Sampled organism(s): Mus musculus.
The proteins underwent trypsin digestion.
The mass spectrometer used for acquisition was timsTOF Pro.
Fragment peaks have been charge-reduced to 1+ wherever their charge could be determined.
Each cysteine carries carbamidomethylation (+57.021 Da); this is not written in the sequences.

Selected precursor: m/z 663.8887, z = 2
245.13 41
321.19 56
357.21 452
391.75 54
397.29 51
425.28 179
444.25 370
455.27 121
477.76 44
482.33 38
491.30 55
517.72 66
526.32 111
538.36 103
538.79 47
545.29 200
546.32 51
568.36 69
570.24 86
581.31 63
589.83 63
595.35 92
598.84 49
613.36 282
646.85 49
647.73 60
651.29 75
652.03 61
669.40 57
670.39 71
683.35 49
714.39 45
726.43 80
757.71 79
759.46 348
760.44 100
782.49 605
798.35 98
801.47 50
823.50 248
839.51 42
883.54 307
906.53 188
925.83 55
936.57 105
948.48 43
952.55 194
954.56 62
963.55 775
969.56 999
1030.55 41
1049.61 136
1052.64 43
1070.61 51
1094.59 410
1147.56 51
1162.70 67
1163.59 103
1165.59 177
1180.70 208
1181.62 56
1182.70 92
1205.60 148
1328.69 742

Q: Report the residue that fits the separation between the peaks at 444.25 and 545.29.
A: The match is threonine (T): gap 101.04, residue mass 101.05.

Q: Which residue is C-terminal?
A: Glutamine, i.e. Q.

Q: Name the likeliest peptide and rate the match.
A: IMIPLK(hib)TSPLQ (prob. 0.90)

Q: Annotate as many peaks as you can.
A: 357.21 is y3 | 444.25 is y4 | 545.29 is y5 | 969.56 is y8 | 455.27 is b4 | 568.36 is b5 | 782.49 is b6 | 391.75 is b6^2 | 883.54 is b7 | 1180.70 is b10 | 598.84 is y10-NH3^2 | 952.55 is b8-H2O | 1049.61 is b9-H2O | 1162.70 is b10-H2O | 425.28 is internal PLK(hib) | 526.32 is internal PLK(hib)T | 538.36 is internal IPLK(hib) | 613.36 is internal PLK(hib)TS

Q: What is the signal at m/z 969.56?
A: The ion y8 accounts for m/z 969.56: the last 8 residues (PLKTSPLQ), charge 1+.